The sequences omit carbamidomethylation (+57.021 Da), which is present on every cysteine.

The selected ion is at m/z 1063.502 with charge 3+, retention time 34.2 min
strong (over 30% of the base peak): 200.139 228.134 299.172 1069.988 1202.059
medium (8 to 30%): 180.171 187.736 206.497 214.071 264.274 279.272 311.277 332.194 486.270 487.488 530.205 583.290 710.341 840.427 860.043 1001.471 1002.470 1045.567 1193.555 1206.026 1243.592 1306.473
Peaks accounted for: 332.194 y3, 710.341 y6, 1001.471 y8, 1243.592 y10, 228.134 b2, 299.172 b3, 1202.059 y20-NH3²⁺, 200.139 a2, 1002.470 y8 M+1
Possible sequences:
1. NIAINDQWDVM(ox)TANTNKELYQQSYGQK (low, 60%)
Precursor neutral mass: 3187.484 Da

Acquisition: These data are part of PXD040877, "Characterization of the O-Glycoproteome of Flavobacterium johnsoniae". Source organism: Flavobacterium johnsoniae UW101. Sample conditions: strain: UW101; extract: SDS-PAGE gel bands, trypsin digest. Enzyme used for proteolysis: trypsin. Mass spectrometer: Orbitrap Fusion Lumos.